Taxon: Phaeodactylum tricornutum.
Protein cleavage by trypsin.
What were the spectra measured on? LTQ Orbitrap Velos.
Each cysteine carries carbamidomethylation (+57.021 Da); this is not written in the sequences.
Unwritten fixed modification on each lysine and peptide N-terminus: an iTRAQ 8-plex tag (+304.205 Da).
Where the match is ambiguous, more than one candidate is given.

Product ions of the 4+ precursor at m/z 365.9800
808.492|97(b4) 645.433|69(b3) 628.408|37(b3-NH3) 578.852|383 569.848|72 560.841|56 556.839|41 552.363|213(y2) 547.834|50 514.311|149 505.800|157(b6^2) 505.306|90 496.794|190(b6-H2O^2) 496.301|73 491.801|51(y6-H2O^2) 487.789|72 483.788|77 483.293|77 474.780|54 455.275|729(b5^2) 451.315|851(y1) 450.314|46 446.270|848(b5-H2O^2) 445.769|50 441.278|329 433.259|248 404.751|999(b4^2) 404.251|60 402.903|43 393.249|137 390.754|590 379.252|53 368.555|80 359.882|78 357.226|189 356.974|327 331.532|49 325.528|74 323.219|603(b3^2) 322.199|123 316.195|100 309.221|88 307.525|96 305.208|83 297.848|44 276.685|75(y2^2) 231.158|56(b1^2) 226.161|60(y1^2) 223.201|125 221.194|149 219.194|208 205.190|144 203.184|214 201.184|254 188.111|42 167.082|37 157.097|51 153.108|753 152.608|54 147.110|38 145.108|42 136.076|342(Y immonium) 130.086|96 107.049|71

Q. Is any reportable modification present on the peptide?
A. The answer is no.

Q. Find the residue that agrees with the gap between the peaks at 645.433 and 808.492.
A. Gap 163.059: tyrosine (Y), residue mass 163.063.

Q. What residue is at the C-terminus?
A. Lysine, K.

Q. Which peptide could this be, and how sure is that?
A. RIAYTTK
Est. probability: 95%

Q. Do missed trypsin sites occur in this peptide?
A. 1, C-terminal to R1.

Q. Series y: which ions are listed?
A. y1 and y2.

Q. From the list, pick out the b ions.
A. b1, b3, b4, b5 and b6.

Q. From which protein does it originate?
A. Multifunctional fusion protein (rbcS, Q9TK51), residues 120 to 126.